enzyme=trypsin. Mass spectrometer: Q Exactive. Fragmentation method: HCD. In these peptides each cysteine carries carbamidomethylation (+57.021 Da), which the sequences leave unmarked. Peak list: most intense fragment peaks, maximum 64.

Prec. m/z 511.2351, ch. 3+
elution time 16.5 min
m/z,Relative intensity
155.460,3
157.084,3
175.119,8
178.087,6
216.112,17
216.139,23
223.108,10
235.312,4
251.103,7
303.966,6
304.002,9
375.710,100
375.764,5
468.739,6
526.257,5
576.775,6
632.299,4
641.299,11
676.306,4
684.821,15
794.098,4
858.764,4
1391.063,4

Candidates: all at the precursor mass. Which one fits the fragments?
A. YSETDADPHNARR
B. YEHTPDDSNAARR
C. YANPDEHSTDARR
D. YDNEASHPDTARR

(A)
Matched b and y ions per candidate: 8 for A, 2 for B, 2 for C and 2 for D.

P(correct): 0.99
Interpreted peaks:
375.710,y(6)(2+)
684.821,y(12)(2+)
641.299,y(11)(2+)
223.108,a(2)
175.119,y(1)
251.103,b(2)
576.775,y(10)(2+)
468.739,y(8)(2+)
526.257,y(9)(2+)
632.299,y(11)-H2O(2+)
676.306,y(12)-NH3(2+)